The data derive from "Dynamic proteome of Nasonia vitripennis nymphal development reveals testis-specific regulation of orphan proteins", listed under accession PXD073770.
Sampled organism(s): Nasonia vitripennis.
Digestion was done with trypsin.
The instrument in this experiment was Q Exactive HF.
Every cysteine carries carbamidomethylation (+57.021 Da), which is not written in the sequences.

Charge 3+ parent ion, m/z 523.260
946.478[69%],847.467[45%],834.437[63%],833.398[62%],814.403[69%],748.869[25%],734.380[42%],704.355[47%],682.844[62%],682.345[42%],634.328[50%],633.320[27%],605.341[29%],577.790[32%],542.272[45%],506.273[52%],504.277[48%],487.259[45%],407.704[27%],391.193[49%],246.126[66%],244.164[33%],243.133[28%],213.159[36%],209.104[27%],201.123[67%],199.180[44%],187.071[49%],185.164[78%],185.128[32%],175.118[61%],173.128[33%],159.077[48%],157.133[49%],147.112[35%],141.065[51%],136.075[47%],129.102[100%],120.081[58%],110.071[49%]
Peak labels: y1 = 175.118, y3 = 391.193, y4 = 504.277, y5 = 633.320, y6 = 704.355, y7 = 833.398, y8 = 946.478, y9^2+ = 542.272, y10^2+ = 577.790, y13^2+ = 748.869, b2 = 187.071, y12-H2O^2+ = 682.345, y12-NH3^2+ = 682.844, a2 = 159.077, H immonium = 110.071
Proposed sequence: ADQVAHLEAELSER
Est. probability: 0.99
Elemental formula: C65H106N20O25; Bond coverage: 11 of 13; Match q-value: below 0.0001; Order taken from the database: Q3-V4, S12-E13